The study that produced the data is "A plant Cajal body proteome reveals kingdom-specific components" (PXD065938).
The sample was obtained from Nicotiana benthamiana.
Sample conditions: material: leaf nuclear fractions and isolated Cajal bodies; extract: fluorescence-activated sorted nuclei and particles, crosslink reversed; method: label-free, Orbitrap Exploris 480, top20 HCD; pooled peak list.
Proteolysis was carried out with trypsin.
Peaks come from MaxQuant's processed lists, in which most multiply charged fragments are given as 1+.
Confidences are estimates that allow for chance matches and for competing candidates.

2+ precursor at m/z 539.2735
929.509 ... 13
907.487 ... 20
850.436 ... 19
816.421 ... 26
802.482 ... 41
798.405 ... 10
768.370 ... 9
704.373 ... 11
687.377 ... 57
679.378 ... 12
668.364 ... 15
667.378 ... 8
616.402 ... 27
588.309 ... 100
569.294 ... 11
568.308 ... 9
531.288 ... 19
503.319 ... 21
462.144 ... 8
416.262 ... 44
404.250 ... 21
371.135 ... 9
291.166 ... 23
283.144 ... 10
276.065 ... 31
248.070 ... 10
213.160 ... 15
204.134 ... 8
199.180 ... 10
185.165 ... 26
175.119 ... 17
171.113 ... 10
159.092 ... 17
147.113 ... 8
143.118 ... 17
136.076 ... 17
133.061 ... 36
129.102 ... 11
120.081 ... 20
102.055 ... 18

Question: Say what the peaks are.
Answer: y(1) 147.11, y(2) 204.13, y(3) 291.17, y(4) 404.25, y(5) 503.32, y(6) 616.40, y(7) 802.48, b(2) 276.07, b(3) 462.14, y(1)-H2O 129.10, a(2) 248.07, Imm-W 159.09

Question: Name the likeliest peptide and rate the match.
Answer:
1) DC[Carbamidomethyl]WLVISGK (prob. 99%)